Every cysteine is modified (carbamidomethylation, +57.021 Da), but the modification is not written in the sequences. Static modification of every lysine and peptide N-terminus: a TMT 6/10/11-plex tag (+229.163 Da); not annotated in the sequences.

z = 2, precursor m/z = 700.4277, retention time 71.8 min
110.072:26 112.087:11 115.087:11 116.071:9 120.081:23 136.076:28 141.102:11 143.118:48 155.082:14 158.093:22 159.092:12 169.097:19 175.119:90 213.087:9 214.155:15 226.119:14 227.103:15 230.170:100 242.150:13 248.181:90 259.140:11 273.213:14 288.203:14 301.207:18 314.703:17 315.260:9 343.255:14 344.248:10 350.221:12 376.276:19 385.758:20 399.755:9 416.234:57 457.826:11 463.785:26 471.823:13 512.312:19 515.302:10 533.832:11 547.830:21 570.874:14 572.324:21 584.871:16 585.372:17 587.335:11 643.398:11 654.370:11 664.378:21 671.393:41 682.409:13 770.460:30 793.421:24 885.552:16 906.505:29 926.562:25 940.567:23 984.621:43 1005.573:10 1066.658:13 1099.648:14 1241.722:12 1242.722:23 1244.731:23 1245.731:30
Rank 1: ADVGVVLGLATR - almost certain, 99%
Mods: only the fixed ones | Theoretical neutral mass: 1398.8398 Da | Bonds covered: 8 of 11 | Protein match: Type IV pilus assembly protein PilM (Synpcc7942_2453, Q31KD6) | Species: Synechococcus elongatus
Explained peaks: 175.119 [y1]; 885.552 [y9]; 984.621 [y10]; 1099.648 [y11]; 301.207 [b1]; 416.234 [b2]; 515.302 [b3]; 572.324 [b4]; 671.393 [b5]; 770.460 [b6]; 940.567 [b8]; 158.093 [y1-NH3]; 259.140 [y2-NH3]; 273.213 [a1]; 643.398 [a5]; 242.150 [internal GLA]; 112.087 [immonium R-NH3]; 230.170 [cleaved tag]
Probably mixed in: RIEAVAGPAVLEYLNVR (3+, m/z 700.41): 664.378 [y5]; 793.421 [y6]; 906.505 [y7]; 926.562 [b7]; 1005.573 [y8]

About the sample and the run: Organism of origin: Synechococcus elongatus PCC 7942 = FACHB-805. Proteomic analysis of a Synechococcus elongatus PCC 7942 strain engineered for inducible sucrose secretion, to see how sucrose export changes the proteome. Samples were TMT-labelled and pooled, so the single run holds several conditions mixed together. enzyme=trypsin. MS instrument: Q Exactive HF.